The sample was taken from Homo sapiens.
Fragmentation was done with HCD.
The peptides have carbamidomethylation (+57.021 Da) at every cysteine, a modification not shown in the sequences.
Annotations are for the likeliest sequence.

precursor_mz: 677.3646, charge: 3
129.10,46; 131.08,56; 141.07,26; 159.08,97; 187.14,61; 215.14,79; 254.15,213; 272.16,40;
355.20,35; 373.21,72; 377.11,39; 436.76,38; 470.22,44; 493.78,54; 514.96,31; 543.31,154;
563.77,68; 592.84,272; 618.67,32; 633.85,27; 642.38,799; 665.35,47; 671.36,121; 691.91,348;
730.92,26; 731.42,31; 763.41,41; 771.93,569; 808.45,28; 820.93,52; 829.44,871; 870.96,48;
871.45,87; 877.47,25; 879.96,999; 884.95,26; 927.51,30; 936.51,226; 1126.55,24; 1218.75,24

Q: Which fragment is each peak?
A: 131.08 a2, 141.07 b2-H2O, 159.08 b2, 187.14 int. TL-CO, 215.14 int. TL, 254.15 b3-H2O, 272.16 b3, 355.20 b4-H2O, 373.21 b4, 377.11 int. TDC, 436.76 y7^2+, 470.22 b5-H2O, 493.78 y8^2+, 543.31 y9^2+, 592.84 y10^2+, 642.38 y11^2+, 671.36 p-H2O^3+, 691.91 y12^2+, 763.41 y13-NH3^2+, 771.93 y13^2+, 820.93 y14-NH3^2+, 829.44 y14^2+, 870.96 y15-H2O^2+, 871.45 y15-NH3^2+, 879.96 y15^2+, 927.51 y16-H2O^2+, 936.51 y16^2+

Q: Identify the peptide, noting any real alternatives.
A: GTLTDCVVVVNPQTKRSR (99%)

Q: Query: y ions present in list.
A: y7, y8, y9, y10, y11, y12, y13, y14, y15 and y16.

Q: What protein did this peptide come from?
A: Heterogeneous nuclear ribonucleoprotein A0 (HNRNPA0, Q13151), residues 31 to 48.

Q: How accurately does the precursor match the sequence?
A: The deviation from the calculated m/z of 677.3652 is -0.9 ppm.

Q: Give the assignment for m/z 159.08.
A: Identity of m/z 159.08: b2 - the first 2 residues (GT), charge 1+.